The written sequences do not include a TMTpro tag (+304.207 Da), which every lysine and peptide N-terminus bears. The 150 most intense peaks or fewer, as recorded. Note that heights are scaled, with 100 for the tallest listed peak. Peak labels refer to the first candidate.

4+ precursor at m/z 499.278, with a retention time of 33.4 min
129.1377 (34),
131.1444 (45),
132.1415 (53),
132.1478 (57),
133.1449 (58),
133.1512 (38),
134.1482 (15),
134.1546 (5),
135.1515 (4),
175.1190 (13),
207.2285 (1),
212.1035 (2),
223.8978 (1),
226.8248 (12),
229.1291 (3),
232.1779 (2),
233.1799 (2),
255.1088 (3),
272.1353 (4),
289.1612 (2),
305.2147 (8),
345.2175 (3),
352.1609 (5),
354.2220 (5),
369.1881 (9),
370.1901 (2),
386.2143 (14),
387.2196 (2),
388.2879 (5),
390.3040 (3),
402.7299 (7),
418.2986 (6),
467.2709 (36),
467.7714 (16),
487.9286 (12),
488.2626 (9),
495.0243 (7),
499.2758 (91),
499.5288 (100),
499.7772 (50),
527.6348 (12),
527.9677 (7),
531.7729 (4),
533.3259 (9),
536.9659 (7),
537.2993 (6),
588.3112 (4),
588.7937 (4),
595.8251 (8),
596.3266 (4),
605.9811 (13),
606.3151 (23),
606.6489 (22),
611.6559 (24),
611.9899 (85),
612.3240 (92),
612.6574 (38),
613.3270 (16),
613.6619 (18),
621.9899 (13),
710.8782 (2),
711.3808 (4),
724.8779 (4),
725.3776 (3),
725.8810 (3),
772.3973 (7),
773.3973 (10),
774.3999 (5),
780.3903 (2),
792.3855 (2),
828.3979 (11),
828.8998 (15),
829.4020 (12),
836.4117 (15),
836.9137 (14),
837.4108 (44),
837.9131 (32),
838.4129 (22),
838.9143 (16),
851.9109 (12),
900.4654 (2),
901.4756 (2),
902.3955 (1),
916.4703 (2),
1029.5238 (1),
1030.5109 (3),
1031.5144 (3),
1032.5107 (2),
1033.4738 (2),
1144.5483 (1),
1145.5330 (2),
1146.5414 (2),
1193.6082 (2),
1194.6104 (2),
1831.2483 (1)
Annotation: 175.12 [y1]; 289.16 [y2]; 386.21 [y3]; 595.83 [y7^2]; 487.93 [y9^3]; 418.30 [b1]; 533.33 [b2]; 345.22 [b3^2]; 402.73 [b4^2]; 531.77 [b6^2]; 588.79 [b7^2]; 536.97 [b8^3]; 272.14 [y2-NH3]; 369.19 [y3-NH3]; 780.39 [y10-NH3^2]; 916.47 [b5-NH3]; 390.30 [a1]; 495.02 [prec-NH3^4]; 499.28 [prec^4]; 305.21 [whole tag]; 129.14 [tag reporter]; 131.14 [tag reporter]; 132.14 [tag reporter]; 132.15 [tag reporter]; 133.14 [tag reporter]; 133.15 [tag reporter]; 134.15 [tag reporter]; 134.15 [tag reporter]; 135.15 [tag reporter]; 370.19 [y3-NH3 isotope]; 387.22 [y3 isotope]; 488.26 [y9^3 isotope]; 499.53 [prec^4 isotope]; 499.78 [prec^4 2nd isotope]; 537.30 [b8^3 isotope]; 596.33 [y7^2 isotope]
Candidate: IDRDEENKPNR, almost certain
Mods: only the fixed ones
Calculated monoisotopic mass: 1993.0838 Da
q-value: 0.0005

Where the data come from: Enzyme used for proteolysis: trypsin. Run on Orbitrap Fusion Lumos.